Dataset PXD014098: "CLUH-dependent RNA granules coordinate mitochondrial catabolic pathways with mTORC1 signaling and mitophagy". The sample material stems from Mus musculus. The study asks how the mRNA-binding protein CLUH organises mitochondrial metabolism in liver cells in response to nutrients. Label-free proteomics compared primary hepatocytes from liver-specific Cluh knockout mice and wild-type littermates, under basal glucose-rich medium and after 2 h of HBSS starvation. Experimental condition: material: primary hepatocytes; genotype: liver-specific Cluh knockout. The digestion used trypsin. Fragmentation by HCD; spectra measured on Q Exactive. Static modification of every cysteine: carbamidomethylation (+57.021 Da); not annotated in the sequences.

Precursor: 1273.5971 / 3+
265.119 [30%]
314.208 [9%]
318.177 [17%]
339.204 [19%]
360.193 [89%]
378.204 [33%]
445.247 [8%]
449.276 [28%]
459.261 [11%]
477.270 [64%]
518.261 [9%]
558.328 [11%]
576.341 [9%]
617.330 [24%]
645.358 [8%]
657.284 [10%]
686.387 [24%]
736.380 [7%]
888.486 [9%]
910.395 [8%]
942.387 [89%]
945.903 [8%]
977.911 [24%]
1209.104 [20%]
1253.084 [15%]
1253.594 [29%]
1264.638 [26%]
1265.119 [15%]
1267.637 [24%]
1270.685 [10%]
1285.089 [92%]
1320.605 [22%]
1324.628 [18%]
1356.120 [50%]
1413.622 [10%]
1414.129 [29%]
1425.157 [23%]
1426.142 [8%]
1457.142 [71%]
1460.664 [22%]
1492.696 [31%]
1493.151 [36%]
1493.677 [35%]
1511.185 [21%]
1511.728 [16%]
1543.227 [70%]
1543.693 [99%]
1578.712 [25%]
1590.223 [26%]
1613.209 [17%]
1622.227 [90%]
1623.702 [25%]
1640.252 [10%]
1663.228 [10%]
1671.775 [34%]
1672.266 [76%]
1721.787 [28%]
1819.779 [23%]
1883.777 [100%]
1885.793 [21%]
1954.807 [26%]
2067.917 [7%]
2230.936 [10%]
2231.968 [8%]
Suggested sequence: YTIVVSATASDAAPLQYLAPYSGCSM[Oxidation]GEYFRDNGK
ID confidence: fairly confident, 90%
PTMs: oxidation on M26
Chemical formula: C168H252N42O56S2
Monoisotopic mass: 3817.7604 Da
Precursor mass error: +2.4 ppm
Share of listed intensity explained: 68%
Bond coverage: 16 of 34
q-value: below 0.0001
Protein's organism: Mus musculus
Precursor neutral mass: 3817.769 Da
Peak identities: 265.119: b2, 314.208: internal TIV, 318.177: y3, 339.204: internal PLQ, 360.193: b3-18, 378.204: b3, 445.247: internal YLAP, 449.276: a4, 459.261: b4-18, 477.270: b4, 558.328: b5-18, 576.341: b5, 645.358: b6-18, 686.387: internal PLQYLA, 736.380: y6, 888.486: b9-18, 910.395: y16-64(2+), 942.387: y16(2+), 977.911: y17(2+), 1253.084: y22-64(2+), 1253.594: y22-64(2+)+i, 1285.089: y22(2+), 1320.605: y23(2+), 1356.120: y24(2+), 1413.622: y25(2+), 1414.129: y25(2+)+i, 1425.157: y26-64(2+), 1457.142: y26(2+), 1578.712: y29(2+), 1590.223: y30-64(2+), 1613.209: y30-18(2+), 1622.227: y30(2+), 1663.228: y31-17(2+), 1671.775: y31(2+), 1672.266: y31(2+)+i, 1819.779: y16-64, 1883.777: y16, 1954.807: y17, 2067.917: y18, 2230.936: y19